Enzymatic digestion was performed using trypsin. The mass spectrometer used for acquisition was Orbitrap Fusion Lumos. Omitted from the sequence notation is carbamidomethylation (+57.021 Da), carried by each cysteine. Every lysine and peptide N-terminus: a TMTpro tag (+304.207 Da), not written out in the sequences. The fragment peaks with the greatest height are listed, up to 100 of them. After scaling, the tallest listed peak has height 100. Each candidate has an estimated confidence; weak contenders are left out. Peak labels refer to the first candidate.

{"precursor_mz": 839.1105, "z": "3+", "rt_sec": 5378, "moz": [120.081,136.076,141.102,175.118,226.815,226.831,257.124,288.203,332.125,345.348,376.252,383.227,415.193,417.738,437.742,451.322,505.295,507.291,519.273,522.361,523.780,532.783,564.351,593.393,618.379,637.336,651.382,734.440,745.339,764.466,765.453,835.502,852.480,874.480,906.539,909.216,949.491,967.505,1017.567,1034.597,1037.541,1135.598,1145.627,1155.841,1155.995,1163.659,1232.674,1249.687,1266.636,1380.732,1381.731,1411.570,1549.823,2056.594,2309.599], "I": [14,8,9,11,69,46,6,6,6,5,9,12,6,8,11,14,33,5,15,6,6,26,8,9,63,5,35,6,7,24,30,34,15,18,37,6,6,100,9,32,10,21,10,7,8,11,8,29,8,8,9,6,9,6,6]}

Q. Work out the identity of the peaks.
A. 175.118 (y1 +R) | 288.203 (y2 +L) | 564.351 (y4 +YL) | 651.382 (y5 +S) | 764.466 (y6 +L) | 835.502 (y7 +A) | 906.539 (y8 +A) | 1034.597 (y9 +Q) | 1249.687 (y11 +SQ) | 1380.732 (y12 +M) | 376.252 (b1 +A) | 505.295 (b2 +E) | 618.379 (b3 +I) | 765.453 (b4 +F) | 852.480 (b5 +S) | 967.505 (b6 +D) | 1135.598 (b8 +PA) | 1266.636 (b9 +M) | 1017.567 (y9-NH3) | 1145.627 (y10-NH3) | 1232.674 (y11-NH3) | 257.124 (internal QQ) | 415.193 (internal SQQA) | 120.081 (immonium F) | 136.076 (immonium Y) | 1381.731 (y12 isotope)

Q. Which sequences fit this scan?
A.
#1 AEIFSDPAMSQQAALSYLLR (prob. 0.99)